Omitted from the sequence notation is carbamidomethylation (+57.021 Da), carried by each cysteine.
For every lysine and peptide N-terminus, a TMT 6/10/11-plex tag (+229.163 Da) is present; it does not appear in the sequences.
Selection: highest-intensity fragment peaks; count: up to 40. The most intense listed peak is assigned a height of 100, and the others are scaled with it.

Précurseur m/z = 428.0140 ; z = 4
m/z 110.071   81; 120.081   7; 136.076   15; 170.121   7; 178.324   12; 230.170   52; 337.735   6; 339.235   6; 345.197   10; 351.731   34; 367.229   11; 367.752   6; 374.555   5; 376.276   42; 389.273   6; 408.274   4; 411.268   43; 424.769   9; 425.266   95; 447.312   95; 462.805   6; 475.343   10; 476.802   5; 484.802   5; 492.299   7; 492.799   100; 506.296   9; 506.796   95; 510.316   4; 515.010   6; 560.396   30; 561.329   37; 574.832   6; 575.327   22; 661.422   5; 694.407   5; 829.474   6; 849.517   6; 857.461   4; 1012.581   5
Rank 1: DKFYHLAK (99%)
Modified residues: only the fixed ones | Precursor mass error: -0.7 ppm | Share of listed intensity explained: 64% | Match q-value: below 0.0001 | Measured neutral mass: 1708.027 Da | Order taken from the database: none
Peak identities:
m/z 110.071   81 Imm-H; 120.081   7 Imm-F; 136.076   15 Imm-Y; 170.121   7 unknown; 178.324   12 unknown; 230.170   52 intact tag; 337.735   6 unknown; 339.235   6 unknown; 345.197   10 b1; 351.731   34 b2^2; 367.229   11 unknown; 367.752   6 unknown; 374.555   5 unknown; 376.276   42 y1; 389.273   6 unknown; 408.274   4 unknown; 411.268   43 unknown; 424.769   9 unknown; 425.266   95 b3^2; 447.312   95 y2; 462.805   6 unknown; 475.343   10 unknown; 476.802   5 unknown; 484.802   5 unknown; 492.299   7 unknown; 492.799   100 unknown; 506.296   9 unknown; 506.796   95 b4^2; 510.316   4 unknown; 515.010   6 unknown; 560.396   30 y3; 561.329   37 unknown; 574.832   6 unknown; 575.327   22 b5^2; 661.422   5 unknown; 694.407   5 unknown; 829.474   6 unknown; 849.517   6 b3; 857.461   4 unknown; 1012.581   5 b4

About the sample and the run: Sample origin: Homo sapiens. Proteins extracted in 8 M urea, reduced, alkylated, trypsin digested 14 h, TMT sixplex labelled, pooled, desalted, HPLC fractionated; nano-LC-MS/MS on Orbitrap Fusion Lumos in data-dependent acquisition. The peptides result from digestion with trypsin. These are HCD spectra acquired on Orbitrap Fusion Lumos.